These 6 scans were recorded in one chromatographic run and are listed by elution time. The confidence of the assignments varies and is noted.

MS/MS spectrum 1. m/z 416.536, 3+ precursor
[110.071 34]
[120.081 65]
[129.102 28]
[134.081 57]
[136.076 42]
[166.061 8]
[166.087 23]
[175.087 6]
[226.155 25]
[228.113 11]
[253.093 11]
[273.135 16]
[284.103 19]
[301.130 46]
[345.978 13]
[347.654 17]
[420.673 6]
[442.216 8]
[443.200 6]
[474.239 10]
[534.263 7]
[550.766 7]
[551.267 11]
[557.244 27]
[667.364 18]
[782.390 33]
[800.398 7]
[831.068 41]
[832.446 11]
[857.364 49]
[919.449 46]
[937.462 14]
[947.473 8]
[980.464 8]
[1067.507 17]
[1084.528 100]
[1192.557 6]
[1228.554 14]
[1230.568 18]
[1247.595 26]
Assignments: 110.071 -> immonium H | 120.081 -> immonium F | 136.076 -> immonium Y | 166.087 -> y1 | 226.155 -> internal PK | 253.093 -> internal HD | 273.135 -> a2 | 301.130 -> b2 | 420.673 -> b7-NH3++ | 442.216 -> internal GNRN | 443.200 -> internal DGNR | 474.239 -> y8++ | 832.446 -> y7 | 857.364 -> b7 | 947.473 -> y8 | 1067.507 -> y9-NH3 | 1084.528 -> y9 | 1247.595 -> precursor
Call: YHDGNRNPKF
ID confidence: 0.99
Modified residues: none
Bonds covered: 5 of 9
Protein match: Prolyl 4-hydroxylase subunit alpha-1 (P4HA1, P13674)
Taxon: Homo sapiens
Precursor neutral mass: 1246.586 Da
Stretches of unproven order: G4-N7, P8-K9

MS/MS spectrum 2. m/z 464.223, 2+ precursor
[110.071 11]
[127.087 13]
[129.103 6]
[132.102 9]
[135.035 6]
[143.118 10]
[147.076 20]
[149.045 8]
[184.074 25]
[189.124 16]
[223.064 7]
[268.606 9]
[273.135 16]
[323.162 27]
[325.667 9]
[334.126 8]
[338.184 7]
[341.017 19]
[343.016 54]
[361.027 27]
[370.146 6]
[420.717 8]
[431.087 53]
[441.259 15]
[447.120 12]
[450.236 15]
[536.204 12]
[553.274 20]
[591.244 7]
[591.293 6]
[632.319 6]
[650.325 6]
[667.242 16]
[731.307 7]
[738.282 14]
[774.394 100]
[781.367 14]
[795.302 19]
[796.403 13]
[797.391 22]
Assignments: 110.071 -> immonium H | 147.076 -> y2 | 325.667 -> b6++ | 338.184 -> b3 | 553.274 -> b5 | 632.319 -> b6-H2O | 650.325 -> b6 | 781.367 -> b7
Call: SLHNTPMGA
ID confidence: 0.90
Modified residues: none
Bonds covered: 4 of 8
Protein match: Activator of basal transcription 1 (ABT1, Q9ULW3)
Taxon: Homo sapiens
Precursor neutral mass: 926.431 Da
Stretches of unproven order: S1-H3, N4-T5, G8-A9
Apparently also in the isolation window: HHM[Oxidation]GGMAGL (2+, m/z 463.70): 132.102 -> y1 | 189.124 -> y2 | 536.204 -> b5 | 667.242 -> b6 | 738.282 -> b7 | 795.302 -> b8

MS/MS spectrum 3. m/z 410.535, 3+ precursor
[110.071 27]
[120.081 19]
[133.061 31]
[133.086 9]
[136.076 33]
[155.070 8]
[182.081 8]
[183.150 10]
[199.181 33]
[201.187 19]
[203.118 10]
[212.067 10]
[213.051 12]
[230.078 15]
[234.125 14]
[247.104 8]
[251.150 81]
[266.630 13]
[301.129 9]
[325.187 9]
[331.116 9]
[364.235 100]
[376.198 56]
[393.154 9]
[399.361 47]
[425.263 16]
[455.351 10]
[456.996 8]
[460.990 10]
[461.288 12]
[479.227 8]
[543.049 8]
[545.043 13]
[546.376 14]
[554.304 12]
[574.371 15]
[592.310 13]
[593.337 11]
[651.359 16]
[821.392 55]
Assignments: 110.071 -> immonium H | 120.081 -> immonium F | 136.076 -> immonium Y | 301.129 -> b2 | 425.263 -> y3 | 554.304 -> y4 | 651.359 -> y5
Call: YHFMPEHRL
ID confidence: 0.99
Modified residues: none
Bonds covered: 4 of 8
Protein match: Kelch-like protein 28 (KLHL28, Q9NXS3)
Taxon: Homo sapiens
Precursor neutral mass: 1228.583 Da
Stretches of unproven order: Y1-H2, F3-M4, H7-L9

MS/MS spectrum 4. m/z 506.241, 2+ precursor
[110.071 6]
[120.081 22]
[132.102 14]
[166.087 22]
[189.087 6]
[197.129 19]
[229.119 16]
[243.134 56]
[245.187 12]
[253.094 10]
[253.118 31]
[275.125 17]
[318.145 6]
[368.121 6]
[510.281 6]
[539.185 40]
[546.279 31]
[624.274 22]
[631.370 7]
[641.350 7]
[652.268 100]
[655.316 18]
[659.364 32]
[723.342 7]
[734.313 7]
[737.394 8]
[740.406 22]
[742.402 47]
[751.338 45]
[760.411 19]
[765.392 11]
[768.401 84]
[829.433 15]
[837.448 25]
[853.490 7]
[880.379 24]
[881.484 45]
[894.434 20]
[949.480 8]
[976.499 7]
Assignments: 110.071 -> immonium H | 132.102 -> y1 | 243.134 -> y2-H2O | 253.094 -> b2 | 368.121 -> b3 | 539.185 -> b5 | 624.274 -> a6 | 652.268 -> b6 | 723.342 -> a7 | 734.313 -> b7-NH3 | 751.338 -> b7 | 880.379 -> b8
Call: DHDGNIVEL
ID confidence: 0.99
Modified residues: none
Bonds covered: 6 of 8
Protein match: Brefeldin A-inhibited guanine nucleotide-exchange protein 2 (ARFGEF2, Q9Y6D5)
Taxon: Homo sapiens
Precursor neutral mass: 1010.467 Da
Stretches of unproven order: D1-H2, G4-N5

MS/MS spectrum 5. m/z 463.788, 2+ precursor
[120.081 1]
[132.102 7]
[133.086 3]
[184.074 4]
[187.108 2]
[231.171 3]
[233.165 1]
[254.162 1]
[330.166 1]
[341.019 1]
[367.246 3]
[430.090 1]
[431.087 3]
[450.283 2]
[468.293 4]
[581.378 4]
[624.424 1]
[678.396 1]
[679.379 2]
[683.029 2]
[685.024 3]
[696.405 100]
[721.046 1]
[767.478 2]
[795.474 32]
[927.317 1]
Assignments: 132.102 -> y1 | 231.171 -> y2 | 254.162 -> b2 | 330.166 -> internal TLD | 367.246 -> b3 | 450.283 -> b4-H2O | 468.293 -> b4 | 581.378 -> b5 | 678.396 -> b6-H2O | 679.379 -> b6-NH3 | 696.405 -> b6 | 767.478 -> a7 | 795.474 -> b7
Call: RPITLDVL
ID confidence: 0.99
Modified residues: none
Bonds covered: 6 of 7
Protein match: Sialoadhesin (SIGLEC1, Q9BZZ2)
Taxon: Homo sapiens
Precursor neutral mass: 925.561 Da
Stretches of unproven order: R1-P2

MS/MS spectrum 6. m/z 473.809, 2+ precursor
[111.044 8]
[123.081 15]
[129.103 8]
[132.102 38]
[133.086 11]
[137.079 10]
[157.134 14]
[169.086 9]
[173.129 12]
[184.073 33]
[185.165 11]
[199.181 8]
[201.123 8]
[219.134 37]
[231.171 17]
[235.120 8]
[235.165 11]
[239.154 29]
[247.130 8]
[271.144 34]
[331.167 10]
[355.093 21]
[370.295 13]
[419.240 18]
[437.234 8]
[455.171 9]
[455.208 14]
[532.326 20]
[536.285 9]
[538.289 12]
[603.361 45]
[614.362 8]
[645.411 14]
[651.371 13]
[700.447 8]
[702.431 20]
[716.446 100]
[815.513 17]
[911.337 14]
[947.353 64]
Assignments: 132.102 -> y1 | 231.171 -> y2 | 419.240 -> b4 | 532.326 -> b5 | 603.361 -> internal PHALLA | 645.411 -> b6 | 716.446 -> b7 | 815.513 -> b8
Call: LPHALLAVL
ID confidence: 0.40
Alternatives: VRLYLAVL - 0.30; VLRYLAVL - 0.25
Precursor neutral mass: 945.603 Da

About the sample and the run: The material is from Homo sapiens. Recorded for this sample: material: primary tumor tissue (colon); clinical group: colorectal adenocarcinoma; extract: HLA class I peptides (W6/32 immunoprecipitation). The experiment did not involve protease digestion of the sample. Which instrument? Orbitrap Ascend.